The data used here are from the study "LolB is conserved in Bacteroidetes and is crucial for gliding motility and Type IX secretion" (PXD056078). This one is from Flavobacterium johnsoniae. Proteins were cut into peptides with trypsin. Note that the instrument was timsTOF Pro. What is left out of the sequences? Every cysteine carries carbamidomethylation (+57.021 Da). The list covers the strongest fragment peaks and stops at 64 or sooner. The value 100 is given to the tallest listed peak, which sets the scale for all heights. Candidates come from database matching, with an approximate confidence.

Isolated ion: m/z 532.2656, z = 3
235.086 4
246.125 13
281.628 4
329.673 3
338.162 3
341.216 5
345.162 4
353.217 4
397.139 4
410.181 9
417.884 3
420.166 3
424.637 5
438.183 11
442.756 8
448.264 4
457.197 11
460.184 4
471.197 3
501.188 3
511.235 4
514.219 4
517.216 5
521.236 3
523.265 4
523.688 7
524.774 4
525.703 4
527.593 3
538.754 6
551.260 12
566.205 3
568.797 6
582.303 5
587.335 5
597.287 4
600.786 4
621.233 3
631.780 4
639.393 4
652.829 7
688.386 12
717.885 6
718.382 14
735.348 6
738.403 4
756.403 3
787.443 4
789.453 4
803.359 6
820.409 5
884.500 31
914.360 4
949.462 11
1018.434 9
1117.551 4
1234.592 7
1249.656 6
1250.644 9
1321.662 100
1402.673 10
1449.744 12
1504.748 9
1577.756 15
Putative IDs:
#1 CLADNHPVTHFGVK (99%)
Precursor mass error: +1.7 ppm; Explained intensity: 41%; Measured neutral mass: 1593.775 Da
Peak identities: 246.13 = a2; 345.16 = b3; 442.76 = y8^2+; 460.18 = b4; 587.34 = y5; 652.83 = y12-NH3^2+; 688.39 = y6; 717.89 = y13^2+; 787.44 = y7; 884.50 = y8; 1250.64 = y11; 1321.66 = y12